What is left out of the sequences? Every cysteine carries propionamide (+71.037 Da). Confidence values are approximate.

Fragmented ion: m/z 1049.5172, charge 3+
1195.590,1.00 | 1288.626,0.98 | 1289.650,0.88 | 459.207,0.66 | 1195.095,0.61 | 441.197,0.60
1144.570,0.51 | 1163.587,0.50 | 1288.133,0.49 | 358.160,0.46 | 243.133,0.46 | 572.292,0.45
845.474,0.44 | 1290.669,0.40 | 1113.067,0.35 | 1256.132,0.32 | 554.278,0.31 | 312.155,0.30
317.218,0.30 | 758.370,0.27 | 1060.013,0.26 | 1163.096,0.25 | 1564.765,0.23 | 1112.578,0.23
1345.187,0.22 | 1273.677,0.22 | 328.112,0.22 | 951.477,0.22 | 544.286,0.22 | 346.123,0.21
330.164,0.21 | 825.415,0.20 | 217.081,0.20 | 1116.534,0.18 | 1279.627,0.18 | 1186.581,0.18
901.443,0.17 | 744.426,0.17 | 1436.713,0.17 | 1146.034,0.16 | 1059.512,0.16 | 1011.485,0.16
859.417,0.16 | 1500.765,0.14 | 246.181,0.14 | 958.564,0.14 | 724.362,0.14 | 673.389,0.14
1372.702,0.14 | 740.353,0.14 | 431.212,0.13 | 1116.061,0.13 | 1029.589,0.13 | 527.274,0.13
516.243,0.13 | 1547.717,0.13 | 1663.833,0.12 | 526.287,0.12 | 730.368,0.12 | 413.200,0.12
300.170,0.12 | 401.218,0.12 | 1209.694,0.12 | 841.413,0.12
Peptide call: LEDTLWTGLTDTHVQM(diox)PM(ox)AITAENLAVK - high
Modified residues: dioxidation on M16 and oxidation on M18
Elemental formula: C136H220N34O47S2
Calculated monoisotopic mass: 3145.5312 Da
Explained intensity: 73%
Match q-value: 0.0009
Protein: 3-ketoacyl-CoA thiolase, mitochondrial (ACAA2, Q3T0R7)
Position in protein: 144-171
Neutral mass: 3145.530 Da
Identified fragments: 217.081 (internal DT); 243.133 (b2); 246.181 (y2); 300.170 (internal LW); 317.218 (y3); 328.112 (internal EDT-18); 330.164 (a3); 346.123 (internal EDT); 358.160 (b3); 401.218 (internal TLW); 431.212 (a4); 441.197 (b4-18); 459.207 (b4); 516.243 (internal DTLW); 554.278 (b5-18); 572.292 (b5); 673.389 (y6); 740.353 (b6-18); 744.426 (y7); 758.370 (b6); 841.413 (b7-18); 845.474 (y8); 859.417 (b7); 951.477 (y17(2+)); 958.564 (y9); 1029.589 (y10); 1059.512 (y19(2+)); 1060.013 (y19(2+) 13C); 1112.578 (b10-18); 1116.061 (y20(2+)); 1144.570 (y21(2+)); 1163.096 (y22-64(2+)); 1186.581 (y22-17(2+)); 1195.095 (y22(2+)); 1195.590 (y22(2+) 13C); 1256.132 (y23-64(2+)); 1273.677 (y12); 1279.627 (y23-17(2+)); 1288.133 (y23(2+)); 1288.626 (y23(2+) 13C); 1436.713 (y13); 1500.765 (y14-64); 1564.765 (y14); 1663.833 (y15)

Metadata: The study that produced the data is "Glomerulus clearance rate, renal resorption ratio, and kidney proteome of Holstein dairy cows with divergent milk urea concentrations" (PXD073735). The specimen is from Bos taurus. The sample: strain: German Holstein; material: kidney cortex and medulla; medium: total mixed ration, 15% crude protein. The digesting enzyme was trypsin. MS instrument: Q Exactive HF.